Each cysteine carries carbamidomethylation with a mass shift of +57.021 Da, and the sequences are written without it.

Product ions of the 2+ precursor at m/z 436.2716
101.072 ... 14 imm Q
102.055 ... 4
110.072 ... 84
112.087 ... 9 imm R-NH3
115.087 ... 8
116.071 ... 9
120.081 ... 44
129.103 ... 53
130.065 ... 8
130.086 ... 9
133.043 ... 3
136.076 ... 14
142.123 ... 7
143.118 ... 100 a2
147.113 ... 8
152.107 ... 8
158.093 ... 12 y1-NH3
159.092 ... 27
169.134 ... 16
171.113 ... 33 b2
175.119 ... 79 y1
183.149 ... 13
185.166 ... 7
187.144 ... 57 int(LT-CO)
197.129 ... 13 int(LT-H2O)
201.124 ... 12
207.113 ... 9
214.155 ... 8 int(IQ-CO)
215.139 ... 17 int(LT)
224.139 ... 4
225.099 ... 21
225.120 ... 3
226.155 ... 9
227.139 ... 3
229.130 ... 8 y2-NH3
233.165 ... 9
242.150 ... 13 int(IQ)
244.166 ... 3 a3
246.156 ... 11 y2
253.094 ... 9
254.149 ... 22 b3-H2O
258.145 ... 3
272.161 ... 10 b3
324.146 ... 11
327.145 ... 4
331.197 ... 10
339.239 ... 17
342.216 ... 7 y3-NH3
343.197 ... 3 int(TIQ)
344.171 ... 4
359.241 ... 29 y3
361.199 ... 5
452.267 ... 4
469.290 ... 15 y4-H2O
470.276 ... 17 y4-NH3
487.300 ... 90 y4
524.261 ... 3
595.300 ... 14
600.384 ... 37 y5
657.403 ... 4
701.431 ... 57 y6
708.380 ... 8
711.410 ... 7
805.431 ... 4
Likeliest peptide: GLTIQLAR [secure]
Modified residues: none
Chemical formula: C38H70N12O11
Precursor mass error: -0.1 ppm
Matched intensity: 57%
Bond coverage: 6 of 7
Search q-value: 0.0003
Protein: Sec23/Sec24 family protein (NCU06868, Q7S0J9)
Species: Neurospora crassa
Order not fixed by the main ion series: G1-L2

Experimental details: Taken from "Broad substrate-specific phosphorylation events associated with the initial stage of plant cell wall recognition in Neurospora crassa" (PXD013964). This sample is of Neurospora crassa origin. Experimental condition: strain: FGSC 2489; genotype: wild type; medium: Vogel's salts, pre-grown on 2% sucrose; treatment: D-galacturonic acid + L-rhamnose; dose: 1 mM each; time: 2 minute. Protein cleavage by trypsin. The data come from Q Exactive.